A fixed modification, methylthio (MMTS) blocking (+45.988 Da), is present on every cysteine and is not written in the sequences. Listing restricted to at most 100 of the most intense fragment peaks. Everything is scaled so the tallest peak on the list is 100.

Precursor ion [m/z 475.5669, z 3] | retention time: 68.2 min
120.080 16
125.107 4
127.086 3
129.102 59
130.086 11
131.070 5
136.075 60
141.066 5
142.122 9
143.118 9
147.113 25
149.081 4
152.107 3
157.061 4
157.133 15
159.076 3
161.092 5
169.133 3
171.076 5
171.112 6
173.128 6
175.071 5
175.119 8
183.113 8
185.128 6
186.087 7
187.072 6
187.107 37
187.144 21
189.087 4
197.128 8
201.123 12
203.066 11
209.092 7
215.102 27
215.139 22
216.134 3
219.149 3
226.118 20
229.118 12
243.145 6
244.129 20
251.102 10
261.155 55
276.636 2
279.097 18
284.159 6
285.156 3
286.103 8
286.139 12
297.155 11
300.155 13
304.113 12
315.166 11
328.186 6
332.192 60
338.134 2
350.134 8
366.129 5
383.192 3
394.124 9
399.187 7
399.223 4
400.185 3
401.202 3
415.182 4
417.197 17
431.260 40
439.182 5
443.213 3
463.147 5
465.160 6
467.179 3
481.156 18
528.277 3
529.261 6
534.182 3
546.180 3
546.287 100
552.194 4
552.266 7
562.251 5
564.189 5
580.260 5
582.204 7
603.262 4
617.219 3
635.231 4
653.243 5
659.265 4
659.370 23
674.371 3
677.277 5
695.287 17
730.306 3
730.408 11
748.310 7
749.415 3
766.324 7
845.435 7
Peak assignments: 147.113: y1 +K; 261.155: y2 +N; 332.192: y3 +A; 431.260: y4 +V; 216.134: y4^2+; 546.287: y5 +D; 659.370: y6 +L; 730.408: y7 +A; 845.435: y8 +D; 215.139: b2 +LT; 417.197: b4 +SD; 580.260: b5 +Y; 695.287: b6 +D; 766.324: b7 +A; 129.102: y1-18; 130.086: y1-17; 243.145: y2-18; 244.129: y2-17; 315.166: y3-17; 528.277: y5-18; 529.261: y5-17; 197.128: b2-18; 284.159: b3-18; 399.187: b4-18; 562.251: b5-18; 677.277: b6-18; 748.310: b7-18; 187.144: a2; 552.266: a5; 143.118: int(VA-28); 157.133: int(AL-28); 159.076: int(DA-28); 161.092: int(TS-28); 171.076: int(TS-18); 171.112: int(VA); 175.071: int(SD-28); 185.128: int(AL); 186.087: int(AN); 187.072: int(DA); 187.107: int(DV-28); 189.087: int(TS); 201.123: int(LD-28); 203.066: int(SD); 215.102: int(DV); 229.118: int(LD); 251.102: int(DY-28); 279.097: int(DY); 285.156: int(VAN); 286.103: int(TSD-18); 286.139: int(DVA); 300.155: int(DAL); 304.113: int(TSD); 328.186: int(LDV); 350.134: int(YDA); 366.129: int(SDY); 394.124: int(DYD); 399.223: int(ALDV); 400.185: int(DVAN); 415.182: int(DALD); 465.160: int(DYDA); 467.179: int(TSDY); 481.156: int(SDYD); 136.075: immonium Y
ID: LTSDYDALDVANK
Certainty: 0.99
Mods: none
Calculated monoisotopic mass: 1423.6831 Da
Backbone bonds with an ion: 10 of 12
Precursor neutral mass: 1423.679 Da
Order taken from the database: L1-T2, S3-D4

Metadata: In terms of species, the sample is from Marchantia polymorpha. The proteins had been digested by trypsin. Spectra from Orbitrap Exploris 480, fragmentation method HCD.